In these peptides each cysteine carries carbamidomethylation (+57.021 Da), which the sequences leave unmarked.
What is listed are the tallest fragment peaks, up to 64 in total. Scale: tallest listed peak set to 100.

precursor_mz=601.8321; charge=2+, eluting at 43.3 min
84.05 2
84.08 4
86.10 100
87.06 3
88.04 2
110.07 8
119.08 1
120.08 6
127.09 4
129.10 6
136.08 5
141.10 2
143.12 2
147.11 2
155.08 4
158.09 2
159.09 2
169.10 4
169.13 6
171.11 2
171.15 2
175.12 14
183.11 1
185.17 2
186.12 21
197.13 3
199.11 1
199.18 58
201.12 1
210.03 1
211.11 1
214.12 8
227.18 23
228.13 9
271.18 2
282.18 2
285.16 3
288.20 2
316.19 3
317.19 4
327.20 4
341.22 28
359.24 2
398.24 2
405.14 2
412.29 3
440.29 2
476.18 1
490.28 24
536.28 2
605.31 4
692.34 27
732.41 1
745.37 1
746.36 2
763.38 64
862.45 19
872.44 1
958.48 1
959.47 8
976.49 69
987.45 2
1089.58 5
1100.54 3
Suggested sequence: IINVASDMALR, 99%
Modifications: none
Calculated mass: 1201.6489 Da
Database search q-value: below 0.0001
Residues whose order the peaks leave open: none
Fragment annotation: 86.10 -> imm(L/I), 976.49 -> y9+, 763.38 -> y7+, 199.18 -> a2+, 341.22 -> b3+, 692.34 -> y6+, 490.28 -> y4+, 227.18 -> b2+, 186.12 -> int(NV-CO), 862.45 -> y8+, 175.12 -> y1+, 228.13 -> int(IN), 214.12 -> int(NV), 959.47 -> y9-NH3+, 1089.58 -> y10+, 605.31 -> y5+, 327.20 -> int(INV), 87.06 -> imm(N), 285.16 -> int(NVA), 412.29 -> a4+, 271.18 -> y2-NH3+, 171.11 -> int(VA), 359.24 -> y3+, 88.04 -> imm(D), 288.20 -> y2+, 398.24 -> int(INVA), 440.29 -> b4+, 143.12 -> int(VA-CO), 158.09 -> y1-NH3+, 536.28 -> y10-H2O++, 405.14 -> int(ASDM), 745.37 -> y7-H2O+, 958.48 -> y9-H2O+

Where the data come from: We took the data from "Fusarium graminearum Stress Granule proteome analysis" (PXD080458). Species of origin: Fusarium graminearum. The study characterises heat shock-induced stress granule-like structures in the wheat pathogen Fusarium graminearum, using purification followed by RNA-seq and proteomics. Proteins in the stress granule-enriched fraction were compared with whole-cell lysate under heat shock to find putative stress granule components, such as the mRNA export factor FgYra1. Stress granule-enriched fraction separated by SDS-PAGE; bands excised and trypsin digested; EASY-nLC-1000 with PepMap C18, 90 min gradient; Q Exactive, positive mode, data-dependent top-10 HCD. Experimental condition: extract: stress granule-enriched fraction. Proteins were digested with trypsin. Data acquired on Q Exactive.